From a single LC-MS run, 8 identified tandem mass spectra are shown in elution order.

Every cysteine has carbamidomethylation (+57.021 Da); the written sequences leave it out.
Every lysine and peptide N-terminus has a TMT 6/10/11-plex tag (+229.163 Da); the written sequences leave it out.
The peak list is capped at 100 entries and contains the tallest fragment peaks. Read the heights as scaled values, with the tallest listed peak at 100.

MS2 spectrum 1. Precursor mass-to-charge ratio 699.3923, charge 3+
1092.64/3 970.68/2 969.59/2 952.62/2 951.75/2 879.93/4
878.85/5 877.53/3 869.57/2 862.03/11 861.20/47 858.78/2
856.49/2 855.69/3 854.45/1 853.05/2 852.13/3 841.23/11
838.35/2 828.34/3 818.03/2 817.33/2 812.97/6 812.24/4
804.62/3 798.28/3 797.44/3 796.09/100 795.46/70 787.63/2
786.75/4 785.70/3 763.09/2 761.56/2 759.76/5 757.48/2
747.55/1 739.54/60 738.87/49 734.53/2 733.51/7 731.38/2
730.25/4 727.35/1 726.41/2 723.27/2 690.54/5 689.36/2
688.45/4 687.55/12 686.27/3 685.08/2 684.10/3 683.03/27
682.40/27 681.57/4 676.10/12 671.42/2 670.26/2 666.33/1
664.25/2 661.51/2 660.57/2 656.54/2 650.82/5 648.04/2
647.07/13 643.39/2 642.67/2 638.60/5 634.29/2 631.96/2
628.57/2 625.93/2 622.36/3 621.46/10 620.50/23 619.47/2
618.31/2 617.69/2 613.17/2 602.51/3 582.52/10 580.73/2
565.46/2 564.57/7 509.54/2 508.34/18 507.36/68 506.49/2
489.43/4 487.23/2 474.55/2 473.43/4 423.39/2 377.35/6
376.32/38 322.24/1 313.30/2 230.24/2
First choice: AMLGQFSQAEALLMK - 99%
Peak labels:
- y1, 376.32
- y1 13C, 377.35
- y2, 507.36
- y2 13C, 508.34
- b9^2, 582.52
- y3, 620.50
- y3 13C, 621.46
- b10^2, 647.07
- b11^2, 682.40
- y4, 733.51
- y4 13C, 734.53
- b12^2, 738.87
- b13^2, 795.46
- y5, 804.62
- b14^2, 861.20
- b6, 877.53
- b8, 1092.64

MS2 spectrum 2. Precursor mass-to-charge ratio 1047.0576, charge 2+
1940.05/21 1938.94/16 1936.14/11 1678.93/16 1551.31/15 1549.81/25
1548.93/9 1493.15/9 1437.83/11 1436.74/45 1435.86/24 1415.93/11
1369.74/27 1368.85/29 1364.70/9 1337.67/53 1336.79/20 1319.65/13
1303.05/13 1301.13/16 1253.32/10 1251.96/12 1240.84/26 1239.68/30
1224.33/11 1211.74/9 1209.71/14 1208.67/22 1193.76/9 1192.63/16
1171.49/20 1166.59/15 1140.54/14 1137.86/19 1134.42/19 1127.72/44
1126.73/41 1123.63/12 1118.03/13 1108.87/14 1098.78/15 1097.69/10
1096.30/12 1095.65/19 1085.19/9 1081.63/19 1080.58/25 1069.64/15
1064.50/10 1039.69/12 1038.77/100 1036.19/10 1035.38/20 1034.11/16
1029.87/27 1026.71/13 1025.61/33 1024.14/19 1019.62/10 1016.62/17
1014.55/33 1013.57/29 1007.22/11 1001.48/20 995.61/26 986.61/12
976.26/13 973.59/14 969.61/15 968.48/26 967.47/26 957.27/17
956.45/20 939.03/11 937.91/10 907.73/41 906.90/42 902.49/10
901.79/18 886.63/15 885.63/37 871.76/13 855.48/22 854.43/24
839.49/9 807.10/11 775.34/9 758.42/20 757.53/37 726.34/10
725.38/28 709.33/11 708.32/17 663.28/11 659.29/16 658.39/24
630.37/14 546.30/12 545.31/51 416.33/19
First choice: GEEIVQQLIENSTTFR - 99%
Peak labels:
- b2, 416.33
- b3, 545.31
- b3 13C, 546.30
- a4, 630.37
- b4, 658.39
- y6-NH3, 708.32
- y6, 725.38
- y6 13C, 726.34
- b5, 757.53
- b5 13C, 758.42
- y14^2, 839.49
- y7, 854.43
- b6, 885.63
- b6 13C, 886.63
- y8, 967.47
- b7-H2O, 995.61
- b7, 1013.57
- y9, 1080.58
- y9 13C, 1081.63
- b8, 1126.73
- y10, 1208.67
- y10 13C, 1209.71
- a9, 1211.74
- b9, 1239.68
- b9 13C, 1240.84
- y11-NH3, 1319.65
- y11, 1336.79
- b10, 1368.85
- b10 13C, 1369.74
- y12, 1435.86
- y13, 1548.93

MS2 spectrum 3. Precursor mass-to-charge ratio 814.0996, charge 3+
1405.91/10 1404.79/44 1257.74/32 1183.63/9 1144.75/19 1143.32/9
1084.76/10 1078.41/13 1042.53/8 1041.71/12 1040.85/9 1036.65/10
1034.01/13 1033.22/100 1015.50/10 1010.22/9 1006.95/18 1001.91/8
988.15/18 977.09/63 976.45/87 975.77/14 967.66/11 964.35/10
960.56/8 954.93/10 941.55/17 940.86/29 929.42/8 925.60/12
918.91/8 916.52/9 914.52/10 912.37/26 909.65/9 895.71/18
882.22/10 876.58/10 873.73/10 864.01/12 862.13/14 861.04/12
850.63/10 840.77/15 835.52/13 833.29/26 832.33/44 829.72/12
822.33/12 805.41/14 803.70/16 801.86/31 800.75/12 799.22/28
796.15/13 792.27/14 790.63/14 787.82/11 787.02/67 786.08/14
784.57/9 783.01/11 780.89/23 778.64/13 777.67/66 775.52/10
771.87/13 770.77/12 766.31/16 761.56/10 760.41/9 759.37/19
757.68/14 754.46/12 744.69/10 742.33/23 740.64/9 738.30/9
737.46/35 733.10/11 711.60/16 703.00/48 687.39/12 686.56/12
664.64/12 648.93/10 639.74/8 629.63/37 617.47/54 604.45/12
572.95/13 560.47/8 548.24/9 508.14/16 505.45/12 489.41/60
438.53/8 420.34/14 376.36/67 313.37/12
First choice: VTEEDIVELFCVCGALK - 99%
Peak labels:
- y1, 376.36
- y2, 489.41
- y3, 560.47
- b8^2, 572.95
- y4, 617.47
- b9^2, 629.63
- y9^2, 648.93
- b10^2, 703.00
- y5, 777.67
- y5 13C, 778.64
- b11^2, 783.01
- b12^2, 832.33
- y6, 876.58
- b6, 916.52
- b15^2, 976.45
- b16^2, 1033.22
- y7, 1036.65
- b8, 1144.75
- y8, 1183.63
- b9, 1257.74
- b10, 1404.79
- b10 13C, 1405.91

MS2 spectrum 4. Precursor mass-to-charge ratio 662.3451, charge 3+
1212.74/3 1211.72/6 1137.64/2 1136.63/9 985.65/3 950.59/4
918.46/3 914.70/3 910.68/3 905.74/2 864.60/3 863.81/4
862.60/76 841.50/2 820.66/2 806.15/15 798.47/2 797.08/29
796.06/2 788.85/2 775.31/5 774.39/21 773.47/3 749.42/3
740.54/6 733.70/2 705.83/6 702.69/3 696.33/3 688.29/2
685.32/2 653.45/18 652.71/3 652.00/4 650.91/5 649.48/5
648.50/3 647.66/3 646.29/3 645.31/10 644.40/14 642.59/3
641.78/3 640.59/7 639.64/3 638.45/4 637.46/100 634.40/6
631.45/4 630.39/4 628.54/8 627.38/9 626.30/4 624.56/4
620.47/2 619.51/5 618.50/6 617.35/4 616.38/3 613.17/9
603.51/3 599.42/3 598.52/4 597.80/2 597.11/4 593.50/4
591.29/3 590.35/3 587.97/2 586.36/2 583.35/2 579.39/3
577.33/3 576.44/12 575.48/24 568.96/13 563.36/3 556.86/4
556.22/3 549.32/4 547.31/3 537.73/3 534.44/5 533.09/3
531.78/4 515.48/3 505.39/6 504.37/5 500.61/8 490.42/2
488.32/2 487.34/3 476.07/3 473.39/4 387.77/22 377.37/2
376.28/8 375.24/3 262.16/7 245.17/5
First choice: GADPGM[Oxidation]PEPTVLSLLWG - 85%
Peak labels:
- y2, 262.16
- y3, 375.24
- b6^2, 387.77
- b3, 473.39
- y5, 575.48
- y5 13C, 576.44
- b5, 627.38
- b6, 774.39
- b6 13C, 775.31
- b14-H2O^2, 797.08
- b14^2, 806.15
- b15^2, 862.60
- y9, 985.65
- y11, 1211.72
- y11 13C, 1212.74

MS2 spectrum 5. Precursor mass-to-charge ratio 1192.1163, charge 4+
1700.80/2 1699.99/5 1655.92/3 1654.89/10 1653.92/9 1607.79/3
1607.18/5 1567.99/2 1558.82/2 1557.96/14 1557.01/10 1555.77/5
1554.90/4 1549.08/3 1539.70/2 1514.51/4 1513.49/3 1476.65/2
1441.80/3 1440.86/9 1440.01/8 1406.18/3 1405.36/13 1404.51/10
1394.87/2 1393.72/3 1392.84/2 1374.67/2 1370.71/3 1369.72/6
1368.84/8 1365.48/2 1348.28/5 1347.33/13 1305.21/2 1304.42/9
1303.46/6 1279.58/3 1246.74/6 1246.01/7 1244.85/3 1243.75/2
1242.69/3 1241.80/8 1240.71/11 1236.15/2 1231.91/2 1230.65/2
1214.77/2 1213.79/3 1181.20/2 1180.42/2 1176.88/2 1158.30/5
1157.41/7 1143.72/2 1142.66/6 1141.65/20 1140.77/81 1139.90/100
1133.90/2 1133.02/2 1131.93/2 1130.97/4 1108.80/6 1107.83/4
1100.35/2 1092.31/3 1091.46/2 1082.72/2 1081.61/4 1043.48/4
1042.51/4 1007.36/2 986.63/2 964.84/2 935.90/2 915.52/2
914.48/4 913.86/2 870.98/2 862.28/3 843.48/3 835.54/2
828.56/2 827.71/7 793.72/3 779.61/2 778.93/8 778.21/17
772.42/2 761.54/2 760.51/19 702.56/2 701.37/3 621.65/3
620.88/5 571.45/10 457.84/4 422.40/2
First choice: GSTPEAAAQVVQWVSFADSDIVPPASTWVFPTLGIM[Oxidation]HHNK - 98%
Peak labels:
- b10^2, 571.45
- b5, 701.37
- b5 13C, 702.56
- b6, 772.42
- b13^2, 778.21
- b7, 843.48
- b8, 914.48
- b8 13C, 915.52
- y7, 1081.61
- y7 13C, 1082.72
- y18^2, 1139.90
- b11, 1240.71
- b11 13C, 1241.80
- b22^2, 1244.85
- y20^2, 1246.01
- y21^2, 1303.46
- b12, 1368.84
- b12 13C, 1369.72
- y23^2, 1404.51
- y24^2, 1440.01
- y25^2, 1513.49
- b13, 1554.90
- y26^2, 1557.01
- b14, 1653.92
- b14 13C, 1654.89

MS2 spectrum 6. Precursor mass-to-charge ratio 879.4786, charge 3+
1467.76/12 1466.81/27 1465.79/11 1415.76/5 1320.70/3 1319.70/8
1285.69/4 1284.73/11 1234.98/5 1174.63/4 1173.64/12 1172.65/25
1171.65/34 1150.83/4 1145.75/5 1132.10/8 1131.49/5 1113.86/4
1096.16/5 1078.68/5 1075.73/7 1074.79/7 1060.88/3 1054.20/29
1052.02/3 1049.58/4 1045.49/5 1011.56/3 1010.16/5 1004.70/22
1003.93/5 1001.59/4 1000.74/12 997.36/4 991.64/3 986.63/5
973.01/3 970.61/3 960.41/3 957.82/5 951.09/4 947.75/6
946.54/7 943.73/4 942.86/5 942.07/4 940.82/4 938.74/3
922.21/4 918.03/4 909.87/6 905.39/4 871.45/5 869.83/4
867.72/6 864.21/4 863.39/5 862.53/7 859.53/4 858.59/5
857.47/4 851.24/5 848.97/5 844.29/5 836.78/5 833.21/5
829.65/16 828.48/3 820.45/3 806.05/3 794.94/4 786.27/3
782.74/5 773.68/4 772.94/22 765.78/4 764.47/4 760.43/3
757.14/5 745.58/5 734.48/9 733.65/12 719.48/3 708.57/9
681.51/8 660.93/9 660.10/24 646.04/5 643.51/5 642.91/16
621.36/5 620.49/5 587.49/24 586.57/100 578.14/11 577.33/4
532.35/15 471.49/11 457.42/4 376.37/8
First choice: ILPQFLDDFFPPQDIMNK - 99%
Peak labels:
- y1, 376.37
- b6^2, 471.49
- y8^2 or b8^2, 586.57
- y9^2 or b9^2, 660.10
- b4, 681.51
- y10^2 or b10^2, 733.65
- y4, 734.48
- b11-H2O^2, 772.94
- b5, 828.48
- y8 or b8, 1171.65
- y10 or b10, 1465.79

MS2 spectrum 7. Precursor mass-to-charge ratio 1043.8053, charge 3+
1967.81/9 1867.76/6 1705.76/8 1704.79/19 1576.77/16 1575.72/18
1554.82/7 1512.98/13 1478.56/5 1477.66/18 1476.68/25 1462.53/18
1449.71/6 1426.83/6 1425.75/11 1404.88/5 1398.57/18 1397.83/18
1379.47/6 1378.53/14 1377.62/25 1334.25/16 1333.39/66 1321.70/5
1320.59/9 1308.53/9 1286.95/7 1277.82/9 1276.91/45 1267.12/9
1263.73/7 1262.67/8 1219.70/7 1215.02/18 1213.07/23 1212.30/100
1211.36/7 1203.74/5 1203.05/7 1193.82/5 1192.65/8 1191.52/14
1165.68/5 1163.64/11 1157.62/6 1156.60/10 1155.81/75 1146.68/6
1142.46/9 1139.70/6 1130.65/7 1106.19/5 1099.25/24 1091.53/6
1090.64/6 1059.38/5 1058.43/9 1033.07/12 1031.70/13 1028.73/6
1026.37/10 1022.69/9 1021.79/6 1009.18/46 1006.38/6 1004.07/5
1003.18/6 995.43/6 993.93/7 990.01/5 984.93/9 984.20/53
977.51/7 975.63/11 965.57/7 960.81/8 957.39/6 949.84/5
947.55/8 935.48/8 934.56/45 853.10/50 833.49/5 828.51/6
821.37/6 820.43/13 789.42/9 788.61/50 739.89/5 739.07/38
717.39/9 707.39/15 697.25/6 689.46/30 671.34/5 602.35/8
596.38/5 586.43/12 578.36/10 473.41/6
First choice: ENIMDDDEGEVVEYVDDLLELEETS - 90%
Peak labels:
- b2, 473.41
- y5, 578.36
- b3, 586.43
- a4 or b10^2, 689.46
- y6, 707.39
- b4, 717.39
- b11^2, 739.07
- b12^2, 788.61
- y7, 820.43
- y7 13C, 821.37
- b13^2, 853.10
- b14^2, 934.56
- b6, 947.55
- b15^2, 984.20
- b17^2, 1099.25
- b18^2, 1155.81
- y10, 1163.64
- b8, 1191.52
- b8 13C, 1192.65
- b19-H2O^2, 1203.05
- b19^2, 1212.30
- y11, 1262.67
- y11 13C, 1263.73
- b20^2, 1276.91
- b21^2, 1333.39
- b10, 1377.62
- b10 13C, 1378.53
- b22^2, 1397.83
- y12, 1425.75
- y12 13C, 1426.83
- b23^2, 1462.53
- b11, 1476.68
- b11 13C, 1477.66
- b24^2, 1512.98
- y13, 1554.82
- b12, 1575.72
- b12 13C, 1576.77
- b13, 1704.79
- b13 13C, 1705.76
- b14, 1867.76

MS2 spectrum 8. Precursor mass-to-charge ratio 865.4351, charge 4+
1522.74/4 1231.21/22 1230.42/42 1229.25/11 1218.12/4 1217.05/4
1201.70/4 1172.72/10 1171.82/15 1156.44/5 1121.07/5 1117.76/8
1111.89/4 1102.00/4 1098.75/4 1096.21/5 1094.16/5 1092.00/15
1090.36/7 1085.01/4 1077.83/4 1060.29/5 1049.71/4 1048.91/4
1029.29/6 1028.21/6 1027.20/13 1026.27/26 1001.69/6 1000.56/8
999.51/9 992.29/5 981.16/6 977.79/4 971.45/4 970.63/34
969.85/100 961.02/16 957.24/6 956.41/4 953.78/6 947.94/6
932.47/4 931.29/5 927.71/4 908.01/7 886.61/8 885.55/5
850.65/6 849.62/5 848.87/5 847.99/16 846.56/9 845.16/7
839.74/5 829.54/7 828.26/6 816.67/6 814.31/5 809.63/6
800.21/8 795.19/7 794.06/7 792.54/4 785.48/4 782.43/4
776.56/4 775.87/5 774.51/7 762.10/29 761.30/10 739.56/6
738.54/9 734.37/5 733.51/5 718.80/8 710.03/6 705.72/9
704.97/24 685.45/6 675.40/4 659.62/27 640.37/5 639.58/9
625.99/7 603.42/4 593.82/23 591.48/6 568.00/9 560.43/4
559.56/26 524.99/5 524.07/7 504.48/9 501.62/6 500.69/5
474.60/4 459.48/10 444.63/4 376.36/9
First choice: EAMTAIAEACMLPWTAEQVVSMAFSQK - 99%
Peak labels:
- y1, 376.36
- b7^2, 459.48
- y2, 504.48
- b9^2, 559.56
- y3, 591.48
- b10^2, 639.58
- b11^2, 704.97
- b5, 733.51
- y4, 738.54
- y5, 809.63
- b6, 846.56
- y15^2, 969.85
- y16^2, 1026.27
- y17^2, 1092.00
- b18^2 or b9, 1117.76
- y18^2, 1171.82

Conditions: Material from Homo sapiens was analysed. The protease here was trypsin. How were the spectra acquired? On Orbitrap Fusion Lumos, using CID. Fragment tolerance: 0.5 m/z.